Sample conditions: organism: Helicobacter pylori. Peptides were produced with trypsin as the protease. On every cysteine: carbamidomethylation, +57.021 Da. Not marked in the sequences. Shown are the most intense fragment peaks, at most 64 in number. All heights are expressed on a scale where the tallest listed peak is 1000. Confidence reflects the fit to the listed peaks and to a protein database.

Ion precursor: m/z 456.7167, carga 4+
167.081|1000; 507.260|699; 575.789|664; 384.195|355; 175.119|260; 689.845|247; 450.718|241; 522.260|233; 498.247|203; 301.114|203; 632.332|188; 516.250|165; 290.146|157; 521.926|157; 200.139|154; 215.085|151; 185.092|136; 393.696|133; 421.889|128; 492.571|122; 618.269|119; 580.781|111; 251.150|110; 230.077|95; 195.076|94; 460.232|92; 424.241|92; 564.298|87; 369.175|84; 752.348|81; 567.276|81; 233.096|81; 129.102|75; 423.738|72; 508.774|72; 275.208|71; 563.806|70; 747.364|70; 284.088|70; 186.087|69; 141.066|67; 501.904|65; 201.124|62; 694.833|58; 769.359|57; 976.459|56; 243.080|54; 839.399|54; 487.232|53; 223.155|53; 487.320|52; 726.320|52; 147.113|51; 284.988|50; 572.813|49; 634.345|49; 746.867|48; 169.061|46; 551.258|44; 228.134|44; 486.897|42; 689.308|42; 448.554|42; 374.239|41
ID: EMANDIHLNPNREDR, confident
Mass error: -0.2 ppm
Protein: Type IV secretion system protein CagE (cagE, Q48252)
Residues: 140-154
Assigned peaks: y1 at 175.119 | internal-AN at 186.087 | internal-LN-28 at 200.139 | internal-IH-28 at 223.155 | internal-LN at 228.134 | internal-ND at 230.077 | a2 at 233.096 | b2-18 at 243.080 | internal-IH at 251.150 | y2 at 290.146 | internal-AND at 301.114 | y9^3 at 384.195 | y6^2 at 393.696 | y10^3 at 421.889 | y7^2 at 450.718 | y11^3 at 460.232 | y12^3 at 498.247 | y8^2 at 507.260 | y13^3 at 521.926 | y13^3 iso1 at 522.260 | y9-17^2 at 567.276 | y9^2 at 575.789 | y10^2 at 632.332 | y11^2 at 689.845 | y12^2 at 746.867 | y12^2 iso1 at 747.364 | y6-17 at 769.359 | y14-17^2 at 839.399